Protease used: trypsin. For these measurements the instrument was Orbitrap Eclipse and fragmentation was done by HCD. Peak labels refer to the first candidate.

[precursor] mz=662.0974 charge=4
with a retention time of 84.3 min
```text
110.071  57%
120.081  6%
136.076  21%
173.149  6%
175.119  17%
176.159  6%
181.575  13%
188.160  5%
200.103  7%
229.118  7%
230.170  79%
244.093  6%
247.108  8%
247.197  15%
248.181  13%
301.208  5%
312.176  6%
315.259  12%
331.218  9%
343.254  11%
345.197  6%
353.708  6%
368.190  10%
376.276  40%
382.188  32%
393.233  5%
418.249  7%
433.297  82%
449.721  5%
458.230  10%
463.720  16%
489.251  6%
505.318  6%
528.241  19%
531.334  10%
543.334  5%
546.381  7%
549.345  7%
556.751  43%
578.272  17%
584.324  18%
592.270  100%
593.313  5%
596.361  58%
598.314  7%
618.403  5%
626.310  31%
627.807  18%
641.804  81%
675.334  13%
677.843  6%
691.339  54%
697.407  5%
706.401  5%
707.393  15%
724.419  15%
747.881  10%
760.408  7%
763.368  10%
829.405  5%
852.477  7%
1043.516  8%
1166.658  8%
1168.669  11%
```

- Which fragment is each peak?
  376.28 (y1 +K[+229.1629]) | 433.30 (y2 +G) | 596.36 (y3 +Y) | 724.42 (y4 +Q) | 852.48 (y6 +GA) | 345.20 (b1 +[+229.1629]-D) | 489.25 (b3 +GS) | 626.31 (b4 +H) | 763.37 (b5 +H) | 382.19 (b5^2+) | 463.72 (b6^2+ +Y) | 528.24 (b7^2+ +E) | 556.75 (b8^2+ +G) | 592.27 (b9^2+ +A) | 641.80 (b10^2+ +V) | 691.34 (b11^2+ +V) | 747.88 (b12^2+ +I) | 707.39 (y4-NH3) | 598.31 (a4) | 200.10 (internal AQ) | 229.12 (internal LD) | 244.09 (internal DAG) | 110.07 (immonium H) | 136.08 (immonium Y) | 230.17 (cleaved tag)

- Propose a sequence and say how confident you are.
  1. [+229.1629]-DGSHHYEGAVVILDAGAQYGK[+229.1629] [99%]

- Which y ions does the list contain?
  y1, y2, y3, y4 and y6.